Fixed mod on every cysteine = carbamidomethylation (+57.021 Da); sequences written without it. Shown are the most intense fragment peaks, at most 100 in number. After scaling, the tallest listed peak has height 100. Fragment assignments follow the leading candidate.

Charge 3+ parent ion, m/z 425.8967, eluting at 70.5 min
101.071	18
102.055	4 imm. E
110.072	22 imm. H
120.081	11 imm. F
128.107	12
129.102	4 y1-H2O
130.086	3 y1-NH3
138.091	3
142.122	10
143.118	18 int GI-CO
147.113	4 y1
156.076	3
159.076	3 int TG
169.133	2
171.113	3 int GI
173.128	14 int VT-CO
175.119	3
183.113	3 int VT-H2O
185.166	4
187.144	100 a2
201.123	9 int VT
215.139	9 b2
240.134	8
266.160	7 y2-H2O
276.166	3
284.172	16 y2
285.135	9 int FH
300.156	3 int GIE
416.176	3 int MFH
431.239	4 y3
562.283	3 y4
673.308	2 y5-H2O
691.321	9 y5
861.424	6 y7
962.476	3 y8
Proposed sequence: TIVTGIEMFHK 0.99
Calculated mass: 1274.6693 Da | Error: -0.8 ppm | Intensity explained: 81% | Bond coverage: 8 of 10 | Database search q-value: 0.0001 | Neutral mass: 1274.668 Da

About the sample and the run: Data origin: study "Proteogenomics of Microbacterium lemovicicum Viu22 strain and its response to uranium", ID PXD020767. Origin (species): Microbacterium sp. LEw-1055. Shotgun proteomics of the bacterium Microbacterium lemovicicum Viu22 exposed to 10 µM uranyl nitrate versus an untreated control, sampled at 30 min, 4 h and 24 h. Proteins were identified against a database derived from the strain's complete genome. The peptides result from digestion with trypsin. Source instrument: Q Exactive HF.